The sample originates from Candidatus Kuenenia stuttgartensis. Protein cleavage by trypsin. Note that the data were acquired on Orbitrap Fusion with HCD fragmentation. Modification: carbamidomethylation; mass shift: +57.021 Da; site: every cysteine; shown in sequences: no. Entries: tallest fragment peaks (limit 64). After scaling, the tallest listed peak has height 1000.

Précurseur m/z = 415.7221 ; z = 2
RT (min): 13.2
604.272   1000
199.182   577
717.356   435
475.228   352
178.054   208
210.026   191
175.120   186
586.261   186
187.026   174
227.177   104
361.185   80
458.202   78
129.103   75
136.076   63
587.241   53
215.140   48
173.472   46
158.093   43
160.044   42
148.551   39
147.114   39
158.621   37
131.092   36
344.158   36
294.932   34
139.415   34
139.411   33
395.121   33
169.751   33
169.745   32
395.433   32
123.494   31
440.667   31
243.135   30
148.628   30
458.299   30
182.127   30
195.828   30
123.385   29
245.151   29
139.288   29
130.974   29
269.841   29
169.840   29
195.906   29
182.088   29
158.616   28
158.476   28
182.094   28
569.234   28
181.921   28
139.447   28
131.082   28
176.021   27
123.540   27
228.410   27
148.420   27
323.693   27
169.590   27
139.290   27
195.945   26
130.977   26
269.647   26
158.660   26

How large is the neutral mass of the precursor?
Neutral mass = 2 × (m/z − 1.00728) = 829.430 Da.

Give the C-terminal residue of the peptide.
Arginine, i.e. R.

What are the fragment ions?
175.120  y1
361.185  y3
475.228  y4
604.272  y5
717.356  y6
227.177  b2
158.093  y1-17
344.158  y3-17
458.202  y4-17
586.261  y5-18
587.241  y5-17
199.182  a2
215.140  LE-28 internal
243.135  LE internal

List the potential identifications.
#1 LLENGER	99%

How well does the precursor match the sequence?
We calculate m/z 415.7220, so the error is +0.3 ppm.

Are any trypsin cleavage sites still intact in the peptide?
None.